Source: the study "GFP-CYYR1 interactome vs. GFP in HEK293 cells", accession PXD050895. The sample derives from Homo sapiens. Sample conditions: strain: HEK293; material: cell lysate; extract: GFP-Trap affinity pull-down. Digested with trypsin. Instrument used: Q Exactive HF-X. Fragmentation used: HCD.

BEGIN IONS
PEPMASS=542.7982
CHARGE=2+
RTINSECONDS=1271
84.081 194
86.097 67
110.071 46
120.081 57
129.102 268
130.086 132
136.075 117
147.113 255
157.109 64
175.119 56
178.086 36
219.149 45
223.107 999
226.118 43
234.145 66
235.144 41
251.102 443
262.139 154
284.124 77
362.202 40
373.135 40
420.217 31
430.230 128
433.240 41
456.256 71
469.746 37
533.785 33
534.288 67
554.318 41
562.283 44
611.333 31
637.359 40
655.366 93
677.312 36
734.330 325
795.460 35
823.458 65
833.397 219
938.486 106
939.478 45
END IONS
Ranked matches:
1. RHLFTPADK	almost certain
PTMs: none
Chemical formula: C49H77N15O13
Calculated mass: 1083.5825 Da
Mass error: -0.6 ppm
Matched intensity: 39%
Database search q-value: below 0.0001
Source protein: Exosome complex exonuclease RRP44 (DIS3, Q9Y2L1)
Position in protein: 370-378
Residues whose order the peaks leave open: R1-F4, P6-A7
Peak identities: 84.081 K-NH3 immonium; 86.097 L/I immonium; 110.071 H immonium; 120.081 F immonium; 129.102 y1-H2O; 130.086 y1-NH3; 147.113 y1; 262.139 y2; 284.124 internal-PAD; 430.230 y4; 469.746 b8++; 534.288 precursor-NH3++; 554.318 b4; 637.359 b5-H2O; 655.366 b5; 795.460 a7; 823.458 b7; 938.486 b8